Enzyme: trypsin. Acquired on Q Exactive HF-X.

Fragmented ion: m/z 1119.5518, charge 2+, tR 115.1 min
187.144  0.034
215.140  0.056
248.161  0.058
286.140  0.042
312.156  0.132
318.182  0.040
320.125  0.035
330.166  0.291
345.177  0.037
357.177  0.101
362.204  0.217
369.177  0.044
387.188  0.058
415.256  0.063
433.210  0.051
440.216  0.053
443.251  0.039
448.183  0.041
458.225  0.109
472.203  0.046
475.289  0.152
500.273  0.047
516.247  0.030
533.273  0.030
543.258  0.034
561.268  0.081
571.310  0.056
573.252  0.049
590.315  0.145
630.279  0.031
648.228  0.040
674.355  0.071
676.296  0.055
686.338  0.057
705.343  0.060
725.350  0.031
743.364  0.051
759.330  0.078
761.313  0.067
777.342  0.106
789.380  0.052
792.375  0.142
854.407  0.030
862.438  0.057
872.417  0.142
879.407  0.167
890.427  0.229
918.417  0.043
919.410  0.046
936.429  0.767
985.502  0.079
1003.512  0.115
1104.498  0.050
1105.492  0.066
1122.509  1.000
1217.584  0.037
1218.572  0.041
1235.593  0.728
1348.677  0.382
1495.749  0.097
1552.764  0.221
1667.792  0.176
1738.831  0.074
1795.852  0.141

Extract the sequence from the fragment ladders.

The uncharged mass of the precursor at m/z 1119.5518 (2+) is 2237.089 Da.

y series read C-terminus first; origin at water plus a proton (19.018):
y2 248.161: +229.143 = tentatively K + T, order unknown
y3 362.204: +114.043 = N
y4 475.289: +113.085 = L/I
y5 590.315: +115.026 = D
y6 705.343: +115.028 = D
y7 792.375: +87.032 = S
y8 879.407: +87.032 = S
y9 936.429: +57.022 = G
y10 1122.509: +186.080 = W
y11 1235.593: +113.084 = L/I
y12 1348.677: +113.084 = L/I
y13 1495.749: +147.072 = F
y14 1552.764: +57.015 = G
y15 1667.792: +115.028 = D
y16 1738.831: +71.039 = A
y17 1795.852: +57.021 = G
Beyond the last y ion, up to the whole peptide (MH+): 442.24 = a gap (residues unknown)

b series from the N-terminal end, starting value H+ (1.007):
b2 215.140: +214.133 = tentatively L/I + T, order unknown
b3 330.166: +115.026 = D
b4 443.251: +113.085 = L/I
b5 500.273: +57.022 = G
b6 571.310: +71.037 = A
b7 686.338: +115.028 = D
b8 743.364: +57.026 = G
b9 890.427: +147.063 = F
b10 1003.512: +113.085 = L/I

Partial sequence: <gap 214.133>DLGADGFLLWGSSDDLN<gap 229.143>. Each L may be isoleucine.

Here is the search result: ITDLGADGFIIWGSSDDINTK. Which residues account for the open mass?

- IT: calculated 214.132, observed 214.133
- TK: calculated 229.143, observed 229.143
The whole peptide comes to 2237.085 Da, against 2237.089 measured.

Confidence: 99%
Ions assigned:
  187.144 a_2
  215.140 b_2
  248.161 y_2
  286.140 internal DLG
  312.156 b_3-H2O
  318.182 internal GFI
  320.125 internal DGF
  330.166 b_3
  345.177 y_3-NH3
  357.177 internal DLGA
  362.204 y_3
  387.188 internal TDLG
  415.256 a_4
  433.210 internal DGFI
  443.251 b_4
  475.289 y_4
  500.273 b_5
  571.310 b_6
  590.315 y_5
  686.338 b_7
  705.343 y_6
  725.350 b_8-H2O
  743.364 b_8
  792.375 y_7
  862.438 a_9
  872.417 b_9-H2O
  879.407 y_8
  890.427 b_9
  918.417 y_9-H2O
  919.410 y_9-NH3
  936.429 y_9
  985.502 b_10-H2O
  1003.512 b_10
  1104.498 y_10-H2O
  1105.492 y_10-NH3
  1122.509 y_10
  1217.584 y_11-H2O
  1218.572 y_11-NH3
  1235.593 y_11
  1348.677 y_12
  1495.749 y_13
  1552.764 y_14
  1667.792 y_15
  1738.831 y_16
  1795.852 y_17